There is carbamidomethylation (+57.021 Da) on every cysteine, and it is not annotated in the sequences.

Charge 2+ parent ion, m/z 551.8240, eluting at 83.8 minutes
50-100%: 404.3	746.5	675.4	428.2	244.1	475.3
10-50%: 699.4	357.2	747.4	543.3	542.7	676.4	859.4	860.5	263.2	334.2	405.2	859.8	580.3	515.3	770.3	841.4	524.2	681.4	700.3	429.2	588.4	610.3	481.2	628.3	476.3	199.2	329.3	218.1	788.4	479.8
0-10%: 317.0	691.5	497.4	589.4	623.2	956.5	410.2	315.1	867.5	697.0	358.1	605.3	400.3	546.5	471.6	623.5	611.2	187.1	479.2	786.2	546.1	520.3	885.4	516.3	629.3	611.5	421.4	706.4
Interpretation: SGVLASLASVAK, 99%
Calculated mass: 1101.6394 Da | Explained intensity: 73% | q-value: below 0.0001 | Order not shown by the fragments: S1-G2, S9-V10
Peak labels: y2+ +AK = 218.1, y4+ +SV = 404.3, y5+ +A = 475.3, y6+ +L = 588.4, y7+ +S = 675.4, y8+ +A = 746.5, y9+ +L = 859.4, y10++ +V = 479.8, b3+ +SGV = 244.1, b4+ +L = 357.2, b5+ +A = 428.2, b6+ +S = 515.3, b7+ +L = 628.3, b8+ +A = 699.4, b10+ +SV = 885.4, b11+ +A = 956.5, b5-H2O+ = 410.2, b6-H2O+ = 497.4, b7-H2O+ = 610.3, b8-H2O+ = 681.4, b10-H2O+ = 867.5, a5+ = 400.3, y7-H2O++ or a4+ = 329.3, p-H2O++ = 543.3, b4+ 13C = 358.1, y4+ 13C = 405.2, b5+ 13C = 429.2, y5+ 13C = 476.3, b6+ 13C = 516.3, y6+ 13C = 589.4, b7-H2O+ 13C = 611.2, b7+ 13C = 629.3, y7+ 13C = 676.4, b8+ 13C = 700.3, y8+ 13C = 747.4

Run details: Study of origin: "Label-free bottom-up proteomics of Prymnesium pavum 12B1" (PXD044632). The sample was obtained from Prymnesium parvum. The sample: strain: 12B1; material: lyophilized cell pellet; extract: tryptic peptides (urea/SDS lysate). The digest was prepared with trypsin. Peptides were fragmented with CID and the spectra were recorded on Orbitrap Fusion. The fragment scans are low resolution (about ±0.5 m/z).